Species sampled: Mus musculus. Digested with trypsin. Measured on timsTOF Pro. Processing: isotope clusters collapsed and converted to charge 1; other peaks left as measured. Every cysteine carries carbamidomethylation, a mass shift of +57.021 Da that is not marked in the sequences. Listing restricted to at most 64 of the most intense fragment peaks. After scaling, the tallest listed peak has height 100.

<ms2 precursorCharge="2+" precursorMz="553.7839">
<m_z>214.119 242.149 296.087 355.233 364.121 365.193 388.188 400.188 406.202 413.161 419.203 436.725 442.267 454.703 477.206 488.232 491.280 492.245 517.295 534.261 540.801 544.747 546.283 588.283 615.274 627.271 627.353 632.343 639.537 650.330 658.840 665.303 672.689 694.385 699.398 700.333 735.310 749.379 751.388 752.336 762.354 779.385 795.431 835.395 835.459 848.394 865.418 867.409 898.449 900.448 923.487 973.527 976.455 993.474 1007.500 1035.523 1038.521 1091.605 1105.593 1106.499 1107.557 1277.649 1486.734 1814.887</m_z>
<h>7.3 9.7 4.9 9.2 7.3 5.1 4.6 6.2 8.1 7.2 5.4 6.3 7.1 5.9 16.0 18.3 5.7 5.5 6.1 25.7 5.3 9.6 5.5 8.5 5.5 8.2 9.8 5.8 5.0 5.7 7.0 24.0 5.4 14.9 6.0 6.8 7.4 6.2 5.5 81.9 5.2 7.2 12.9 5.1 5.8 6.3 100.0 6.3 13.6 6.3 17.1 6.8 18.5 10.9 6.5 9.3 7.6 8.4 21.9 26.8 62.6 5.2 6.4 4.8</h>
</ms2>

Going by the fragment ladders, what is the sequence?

In neutral form, the 2+ precursor at m/z 553.7839 has a mass of 1105.553 Da.

Reading the y ions from the C-terminus, with water plus a proton (19.018) as the start:
y ion 406.202: +387.184 = a stretch of undetermined residues
y ion 534.261: +128.059 = Q
y ion 665.303: +131.042 = M
y ion 752.336: +87.033 = S
y ion 865.418: +113.082 = L/I
y ion 993.474: +128.056 = Q
Gap between the last y ion and the whole peptide (MH+): 113.09 = L/I

b ions read from the N-terminal end; the starting point is a proton (1.007):
b2 242.149: +241.142 = a gap that may be L/I + Q (this step gives no order)
b3 355.233: +113.084 = L/I
b4 442.267: +87.034 = S

From these steps alone: LQLSMQ{387.184}. Read L as L or I.

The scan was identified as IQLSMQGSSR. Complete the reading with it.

387.184 = GSSR (calculated 387.187)
Whole peptide: calculated 1105.555 Da, measured 1105.553.

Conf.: near certain, 99%
Marked peaks: 242.149 is b_2, 355.233 is b_3, 388.188 is y_4-H2O, 406.202 is y_4, 442.267 is b_4, 488.232 is y_9-H2O²⁺, 534.261 is y_5, 665.303 is y_6, 735.310 is y_7-NH3, 752.336 is y_7, 848.394 is y_8-NH3, 865.418 is y_8, 976.455 is y_9-NH3, 993.474 is y_9